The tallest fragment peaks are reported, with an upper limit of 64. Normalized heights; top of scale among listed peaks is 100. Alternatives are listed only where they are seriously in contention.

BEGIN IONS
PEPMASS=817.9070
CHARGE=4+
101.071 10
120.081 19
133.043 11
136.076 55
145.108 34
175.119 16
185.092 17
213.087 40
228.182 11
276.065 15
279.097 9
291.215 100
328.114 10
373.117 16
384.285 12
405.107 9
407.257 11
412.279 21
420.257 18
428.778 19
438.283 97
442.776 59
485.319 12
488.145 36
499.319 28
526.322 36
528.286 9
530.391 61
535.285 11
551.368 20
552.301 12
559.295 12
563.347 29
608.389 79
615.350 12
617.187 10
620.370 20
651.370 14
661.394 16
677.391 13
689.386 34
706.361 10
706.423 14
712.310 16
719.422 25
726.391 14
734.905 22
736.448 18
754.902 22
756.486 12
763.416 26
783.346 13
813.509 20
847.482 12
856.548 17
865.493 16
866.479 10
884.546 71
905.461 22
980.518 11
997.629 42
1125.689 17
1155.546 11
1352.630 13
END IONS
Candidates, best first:
1) [iTRAQ4plex]-IK[iTRAQ4plex]PEGAIQNNDGLYDPDC[Carbamidomethyl]DEQGLFK[iTRAQ4plex] [high]
Modified residues: an iTRAQ 4-plex tag on the N-terminus, an iTRAQ 4-plex tag on K2, carbamidomethylation on C18 and an iTRAQ 4-plex tag on K25 | Monoisotopic mass: 3267.6083 Da | Cleavages seen: 18 of 24 | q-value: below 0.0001 | Protein: Epithelial cell adhesion molecule (Epcam, Q99JW5) | Organism: Mus musculus
Assigned peaks: y(1)+ = 291.215 | y(2)+ = 438.283 | y(3)+ = 551.368 | y(4)+ = 608.389 | y(5)+ = 736.448 | y(6)+ = 865.493 | y(7)+ = 980.518 | y(10)+ = 1352.630 | b(2)+ = 530.391 | b(4)+ = 756.486 | b(5)+ = 813.509 | b(5)++ = 407.257 | b(6)+ = 884.546 | b(6)++ = 442.776 | b(7)+ = 997.629 | b(7)++ = 499.319 | b(8)+ = 1125.689 | b(8)++ = 563.347 | b(9)++ = 620.370 | b(10)++ = 677.391 | b(11)++ = 734.905 | b(12)++ = 763.416 | y(5)-NH3+ = 719.422 | y(6)-H2O+ = 847.482 | b(11)-NH3++ = 726.391 | b(12)-NH3++ = 754.902 | a(6)+ = 856.548 | internal DP-CO = 185.092 | internal DP = 213.087 | internal DC[Carbamidomethyl] = 276.065 | internal YD = 279.097 | internal DPD = 328.114 | internal PDC[Carbamidomethyl] = 373.117 | internal C[Carbamidomethyl]DE = 405.107 | internal DPDC[Carbamidomethyl] = 488.145 | internal PDC[Carbamidomethyl]DE = 617.187 | Imm-Q = 101.071 | Imm-F = 120.081 | Imm-C(cam) = 133.043 | Imm-Y = 136.076 | whole tag = 145.108

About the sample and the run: Sample organism: Mus musculus. Experimental condition: material: sperm; itraq mix: Cmtm4 knockout and wild type. Cleaved with trypsin. Data acquired on Q Exactive.